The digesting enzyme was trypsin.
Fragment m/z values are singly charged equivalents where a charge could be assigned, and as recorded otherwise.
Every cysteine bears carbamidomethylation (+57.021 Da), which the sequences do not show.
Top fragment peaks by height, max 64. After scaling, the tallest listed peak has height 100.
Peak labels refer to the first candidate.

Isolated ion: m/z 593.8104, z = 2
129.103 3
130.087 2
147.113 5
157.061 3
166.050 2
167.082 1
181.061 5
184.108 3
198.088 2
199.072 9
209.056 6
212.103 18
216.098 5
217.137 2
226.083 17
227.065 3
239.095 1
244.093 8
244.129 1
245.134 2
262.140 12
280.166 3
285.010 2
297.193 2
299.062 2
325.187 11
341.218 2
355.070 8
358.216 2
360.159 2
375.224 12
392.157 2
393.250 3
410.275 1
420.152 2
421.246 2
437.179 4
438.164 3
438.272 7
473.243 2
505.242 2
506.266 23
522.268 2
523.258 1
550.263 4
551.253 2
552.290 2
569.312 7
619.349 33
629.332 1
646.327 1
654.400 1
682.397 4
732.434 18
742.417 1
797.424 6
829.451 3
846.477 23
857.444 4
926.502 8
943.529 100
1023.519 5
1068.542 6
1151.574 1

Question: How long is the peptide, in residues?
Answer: Peptide length = 10 residues.

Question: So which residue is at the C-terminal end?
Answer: Lysine (K).

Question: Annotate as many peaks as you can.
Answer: [(147.113, "y1 +K"), (262.140, "y2 +D"), (375.224, "y3 +L"), (506.266, "y4 +M"), (619.349, "y5 +L"), (732.434, "y6 +I"), (846.477, "y7 +N"), (943.529, "y8 +P"), (244.093, "b2 +EN"), (129.103, "y1-18"), (130.087, "y1-17"), (244.129, "y2-18"), (829.451, "y7-17"), (926.502, "y8-17"), (226.083, "b2-18"), (227.065, "b2-17"), (437.179, "b4-18"), (438.164, "b4-17"), (550.263, "b5-18"), (216.098, "a2"), (184.108, "int. NP-28"), (212.103, "int. NP"), (217.137, "int. LM-28"), (245.134, "int. LM"), (325.187, "int. PNI"), (341.218, "int. NIL"), (358.216, "int. ILM"), (360.159, "int. MLD"), (438.272, "int. PNIL"), (473.243, "int. LMLD"), (569.312, "int. PNILM"), (682.397, "int. PNILML")]

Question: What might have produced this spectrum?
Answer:
* ENPNILMLDK (near certain, 99%)

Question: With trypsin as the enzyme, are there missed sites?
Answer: Zero.